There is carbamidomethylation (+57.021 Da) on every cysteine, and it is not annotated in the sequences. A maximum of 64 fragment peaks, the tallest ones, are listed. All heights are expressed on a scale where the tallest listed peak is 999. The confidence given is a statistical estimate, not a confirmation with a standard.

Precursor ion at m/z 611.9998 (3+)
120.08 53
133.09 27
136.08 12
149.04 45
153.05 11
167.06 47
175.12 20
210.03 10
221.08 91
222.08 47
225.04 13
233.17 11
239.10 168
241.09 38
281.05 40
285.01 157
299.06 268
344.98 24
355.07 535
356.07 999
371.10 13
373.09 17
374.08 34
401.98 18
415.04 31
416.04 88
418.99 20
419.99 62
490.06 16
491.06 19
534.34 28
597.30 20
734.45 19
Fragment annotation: y1 = 175.12, y4 = 534.34, y6 = 734.45, b6 = 597.30, imm(F) = 120.08
Best match: LPNNSAPFTSATVFIVR (confidence 0.90)
Mods: none | Formula: C84H132N22O24 | Calculated mass: 1832.9785 Da | Error: -0.5 ppm | Backbone bonds with an ion: 4 of 16 | Order not fixed by the main ion series: L1-A6, P7-A11, T12-V13, F14-V16

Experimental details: Peptides were generated by digestion with trypsin. MS used: Orbitrap Fusion. Multiply charged fragments may be listed at their singly charged m/z, since the data were charge-deconvoluted.